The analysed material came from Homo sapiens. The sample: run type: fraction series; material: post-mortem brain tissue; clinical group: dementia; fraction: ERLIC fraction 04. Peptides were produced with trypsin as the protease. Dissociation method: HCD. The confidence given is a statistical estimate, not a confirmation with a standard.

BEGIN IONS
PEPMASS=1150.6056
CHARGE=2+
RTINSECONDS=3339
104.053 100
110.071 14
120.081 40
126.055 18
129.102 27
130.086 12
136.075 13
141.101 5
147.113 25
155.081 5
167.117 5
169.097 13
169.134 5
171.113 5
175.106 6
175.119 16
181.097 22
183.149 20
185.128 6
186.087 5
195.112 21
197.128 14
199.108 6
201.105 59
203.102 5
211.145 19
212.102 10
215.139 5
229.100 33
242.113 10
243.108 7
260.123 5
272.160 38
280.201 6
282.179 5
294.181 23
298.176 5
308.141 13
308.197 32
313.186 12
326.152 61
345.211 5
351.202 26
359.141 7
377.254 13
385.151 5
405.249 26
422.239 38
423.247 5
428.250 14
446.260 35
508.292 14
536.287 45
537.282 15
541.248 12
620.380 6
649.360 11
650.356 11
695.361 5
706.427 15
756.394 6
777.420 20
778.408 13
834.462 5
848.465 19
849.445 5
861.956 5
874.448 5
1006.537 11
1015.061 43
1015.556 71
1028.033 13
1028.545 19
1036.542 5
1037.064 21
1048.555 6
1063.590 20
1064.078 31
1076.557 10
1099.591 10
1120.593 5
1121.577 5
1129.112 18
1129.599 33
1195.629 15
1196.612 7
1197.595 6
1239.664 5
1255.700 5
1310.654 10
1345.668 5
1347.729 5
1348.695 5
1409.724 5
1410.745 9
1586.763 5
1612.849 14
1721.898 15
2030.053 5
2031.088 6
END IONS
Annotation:
- imm M, 104.053
- imm F, 120.081
- y1-18, 129.102
- y1-17, 130.086
- y1, 147.113
- a2, 201.105
- b2, 229.100
- internal-NAG, 243.108
- internal-SLA, 272.160
- y2, 294.181
- b3-18, 308.141
- internal-PPL, 308.197
- internal-LAGA, 313.186
- b3, 326.152
- y3, 351.202
- internal-PPPL, 405.249
- y4, 422.239
- a5, 508.292
- b5, 536.287
- y6, 649.360
- y8, 777.420
- y9, 848.465
- b8-17, 874.448
- y20-17^2, 1028.033
- y20^2, 1036.542
- y11, 1048.555
- y21-17^2, 1076.557
- y12, 1195.629
- y13, 1310.654
- y14, 1409.724
Best candidate: MPPPLPTR(+0.98)VDFSLAGALNAGFK - 80% or MPPPLPTRVDFSLAGALN(+0.98)AGFK - 15%
Protein: Glial fibrillary acidic protein (GFAP, P14136)
Location: 42-63
Neutral mass: 2299.197 Da